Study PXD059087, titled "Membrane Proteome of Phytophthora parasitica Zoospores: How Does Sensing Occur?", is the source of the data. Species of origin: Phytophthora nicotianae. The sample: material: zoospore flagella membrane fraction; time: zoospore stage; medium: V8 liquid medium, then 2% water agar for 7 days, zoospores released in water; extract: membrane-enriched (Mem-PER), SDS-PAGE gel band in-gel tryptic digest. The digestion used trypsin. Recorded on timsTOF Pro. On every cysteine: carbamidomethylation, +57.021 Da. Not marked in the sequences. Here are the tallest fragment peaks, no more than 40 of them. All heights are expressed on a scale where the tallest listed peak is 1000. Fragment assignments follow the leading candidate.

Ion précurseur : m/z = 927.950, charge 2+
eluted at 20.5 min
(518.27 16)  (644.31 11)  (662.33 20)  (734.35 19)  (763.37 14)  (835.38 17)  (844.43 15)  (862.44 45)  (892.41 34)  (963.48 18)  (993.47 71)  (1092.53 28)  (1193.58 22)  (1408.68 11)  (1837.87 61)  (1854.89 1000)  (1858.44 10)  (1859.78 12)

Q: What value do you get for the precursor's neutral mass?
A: Multiplying (m/z − 1.00728) by 2 gives a neutral mass of 1853.885 Da.

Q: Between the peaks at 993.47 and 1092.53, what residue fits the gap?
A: The observed gap, 99.06, agrees with the residue mass of valine (V), 99.07.

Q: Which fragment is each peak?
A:
518.27 → y4
734.35 → y6
835.38 → y7
892.41 → y8
993.47 → y9
1092.53 → y10
1193.58 → y11
1408.68 → y13
662.33 → b6
763.37 → b7
862.44 → b8
963.48 → b9
644.31 → b6-H2O
844.43 → b8-H2O
1854.89 → p

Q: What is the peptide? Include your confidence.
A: FGLESQTVTGTTDQQSR
Est. probability: 0.99
Alternative assignments: none

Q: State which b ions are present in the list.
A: b6, b7, b8 and b9.

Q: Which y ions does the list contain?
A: y4, y6, y7, y8, y9, y10, y11 and y13.

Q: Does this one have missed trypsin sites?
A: Missed cleavages: none.

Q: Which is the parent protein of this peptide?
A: Uncharacterized protein (AM588_10011086, A0A0W8DT20), residues 178 to 194.